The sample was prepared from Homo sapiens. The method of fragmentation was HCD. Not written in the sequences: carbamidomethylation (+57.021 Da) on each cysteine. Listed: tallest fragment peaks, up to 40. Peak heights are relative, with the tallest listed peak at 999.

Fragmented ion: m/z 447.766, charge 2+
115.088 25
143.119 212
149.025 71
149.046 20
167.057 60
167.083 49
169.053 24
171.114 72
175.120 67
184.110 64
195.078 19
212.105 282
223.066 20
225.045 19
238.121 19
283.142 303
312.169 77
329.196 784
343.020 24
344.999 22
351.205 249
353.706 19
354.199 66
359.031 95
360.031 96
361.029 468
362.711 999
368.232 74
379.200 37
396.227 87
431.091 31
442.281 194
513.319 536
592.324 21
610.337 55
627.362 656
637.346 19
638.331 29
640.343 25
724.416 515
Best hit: AVPNAIPGR
Probability correct: 0.99
Formula: C39H67N13O11
Calculated mass: 893.5083 Da
Explained intensity: 76%
Bond coverage: 6 of 8
Protein match: BUB3-interacting and GLEBS motif-containing protein ZNF207 (ZNF207, O43670)
Order not fixed by the main ion series: A1-V2, P7-G8
Explained peaks:
- y7^2, 362.71
- y3, 329.20
- y6, 627.36
- y5, 513.32
- y7, 724.42
- PNA internal, 283.14
- PN internal, 212.11
- a2, 143.12
- y4, 442.28
- PNAI internal, 396.23
- y3-17, 312.17
- b2, 171.11
- y1, 175.12
- y7-17^2, 354.20
- PN-28 internal, 184.11
- y6-17, 610.34